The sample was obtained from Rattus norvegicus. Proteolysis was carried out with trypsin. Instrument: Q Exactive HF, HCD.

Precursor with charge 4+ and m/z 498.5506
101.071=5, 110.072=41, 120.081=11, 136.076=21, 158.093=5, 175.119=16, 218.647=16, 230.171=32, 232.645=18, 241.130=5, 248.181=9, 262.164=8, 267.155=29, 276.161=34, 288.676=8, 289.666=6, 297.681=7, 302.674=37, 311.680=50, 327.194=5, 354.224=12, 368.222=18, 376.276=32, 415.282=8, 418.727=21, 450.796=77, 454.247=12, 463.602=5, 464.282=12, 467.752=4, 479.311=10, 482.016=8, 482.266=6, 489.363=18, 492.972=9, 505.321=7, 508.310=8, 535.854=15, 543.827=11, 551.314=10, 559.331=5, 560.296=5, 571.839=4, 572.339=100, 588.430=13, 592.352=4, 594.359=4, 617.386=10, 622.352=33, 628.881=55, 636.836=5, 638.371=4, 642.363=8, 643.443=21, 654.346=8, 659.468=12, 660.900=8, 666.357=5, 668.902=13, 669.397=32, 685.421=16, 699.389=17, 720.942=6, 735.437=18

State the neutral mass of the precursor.
Neutral mass: 1990.173 Da; formula: (m/z − 1.00728) × 4.

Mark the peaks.
376.276 y1; 489.363 y2; 450.796 y6++; 508.310 y7++; 543.827 y8++; 572.339 y9++; 628.881 y10++; 685.421 y11++; 720.942 y12++; 464.282 b2; 232.645 b2++; 551.314 b3; 276.161 b3++; 622.352 b4; 311.680 b4++; 735.437 b5; 368.222 b5++; 267.155 b3-H2O++; 302.674 b4-H2O++; 594.359 a4; 110.072 H immonium; 230.171 whole tag

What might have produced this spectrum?
[+229.1629]-PHSALLGADTRPGLK[+229.1629] [99%]

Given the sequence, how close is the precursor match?
A theoretical m/z of 498.5505 puts the error at +0.2 ppm.

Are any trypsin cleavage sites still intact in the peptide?
It has none.

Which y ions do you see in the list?
y1, y2, y6, y7, y8, y9, y10, y11 and y12.

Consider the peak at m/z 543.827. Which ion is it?
At m/z 543.827 the ion is y8++, which denotes the last 8 residues (ADTRPGLK), charge 2+.